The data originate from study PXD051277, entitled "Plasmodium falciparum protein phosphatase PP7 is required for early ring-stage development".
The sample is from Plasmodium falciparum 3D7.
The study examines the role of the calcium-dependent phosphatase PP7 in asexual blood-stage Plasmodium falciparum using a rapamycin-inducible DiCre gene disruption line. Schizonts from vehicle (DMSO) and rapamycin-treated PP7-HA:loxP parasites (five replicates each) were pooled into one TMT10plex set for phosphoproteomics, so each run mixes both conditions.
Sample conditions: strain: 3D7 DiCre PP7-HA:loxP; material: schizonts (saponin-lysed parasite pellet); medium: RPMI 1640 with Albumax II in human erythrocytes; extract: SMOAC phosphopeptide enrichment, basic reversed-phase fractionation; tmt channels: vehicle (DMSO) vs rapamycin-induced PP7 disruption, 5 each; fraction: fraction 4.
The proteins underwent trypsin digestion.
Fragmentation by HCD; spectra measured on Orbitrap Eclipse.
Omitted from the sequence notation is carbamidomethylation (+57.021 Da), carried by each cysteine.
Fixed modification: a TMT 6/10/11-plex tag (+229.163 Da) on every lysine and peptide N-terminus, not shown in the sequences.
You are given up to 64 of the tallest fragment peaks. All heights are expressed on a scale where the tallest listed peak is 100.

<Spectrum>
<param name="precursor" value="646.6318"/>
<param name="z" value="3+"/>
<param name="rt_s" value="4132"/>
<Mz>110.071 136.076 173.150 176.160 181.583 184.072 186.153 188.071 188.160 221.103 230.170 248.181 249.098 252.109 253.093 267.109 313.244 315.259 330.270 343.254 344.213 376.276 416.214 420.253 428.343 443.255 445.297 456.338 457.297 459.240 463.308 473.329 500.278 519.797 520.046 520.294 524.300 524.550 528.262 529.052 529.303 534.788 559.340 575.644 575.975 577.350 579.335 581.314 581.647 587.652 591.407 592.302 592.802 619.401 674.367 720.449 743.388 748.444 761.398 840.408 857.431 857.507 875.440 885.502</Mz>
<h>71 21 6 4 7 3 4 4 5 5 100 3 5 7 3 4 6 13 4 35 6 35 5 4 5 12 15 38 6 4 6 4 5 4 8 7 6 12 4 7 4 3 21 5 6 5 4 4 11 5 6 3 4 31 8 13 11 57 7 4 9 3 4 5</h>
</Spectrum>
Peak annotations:
376.28 y1
343.25 b1
456.34 b2
619.40 b3
748.44 b4
885.50 b5
443.26 b5²⁺
500.28 b6²⁺
445.30 y2-H3PO4
559.34 y3-H3PO4
674.37 y4-H3PO4
534.79 b7-H3PO4²⁺
592.30 b8-H3PO4²⁺
315.26 a1
428.34 a2
591.41 a3
720.45 a4
857.51 a5
249.10 int EH-H2O
252.11 int HN
267.11 int EH
110.07 imm. H
136.08 imm. Y
230.17 whole tag
592.80 b8-H3PO4²⁺+i
Candidates:
- LIYEHNS[Phospho]DNS[Phospho]K	high
Modified residues: phosphorylation on S7 and phosphorylation on S10 | Formula: C72[13C]8H128N18[15N]2O31P2 | Calculated mass: 1936.8739 Da | Error: -0.2 ppm | Share of listed intensity explained: 71% | Bond coverage: 7 of 10 | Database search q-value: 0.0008 | From protein: Exonuclease 1 (PF3D7_1003700, Q8IK00) | Residues the ladder does not order: S7-S10